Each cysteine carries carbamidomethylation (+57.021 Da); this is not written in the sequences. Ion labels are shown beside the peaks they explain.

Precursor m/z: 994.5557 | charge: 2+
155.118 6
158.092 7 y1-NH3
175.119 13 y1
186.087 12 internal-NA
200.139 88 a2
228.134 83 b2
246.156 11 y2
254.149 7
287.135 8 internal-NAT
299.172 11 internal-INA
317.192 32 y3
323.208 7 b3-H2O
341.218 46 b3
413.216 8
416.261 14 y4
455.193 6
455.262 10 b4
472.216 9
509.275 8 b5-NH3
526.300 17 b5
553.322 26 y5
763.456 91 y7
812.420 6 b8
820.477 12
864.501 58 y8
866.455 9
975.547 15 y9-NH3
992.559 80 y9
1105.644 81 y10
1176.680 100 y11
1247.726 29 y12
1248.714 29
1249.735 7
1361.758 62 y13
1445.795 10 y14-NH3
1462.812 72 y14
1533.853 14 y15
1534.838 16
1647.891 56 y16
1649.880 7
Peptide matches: {"NLINATNAALQTPLHVAAR": "confident"}
Elemental formula: C86H146N28O26 | Error: +0.3 ppm | Explained intensity: 90% | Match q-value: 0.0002 | Measured neutral mass: 1987.097 Da

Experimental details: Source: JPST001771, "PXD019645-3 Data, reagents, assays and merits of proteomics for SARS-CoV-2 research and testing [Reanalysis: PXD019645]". Recorded for this sample: material: cells. The proteins had been digested by trypsin. Source instrument: Orbitrap Fusion Lumos.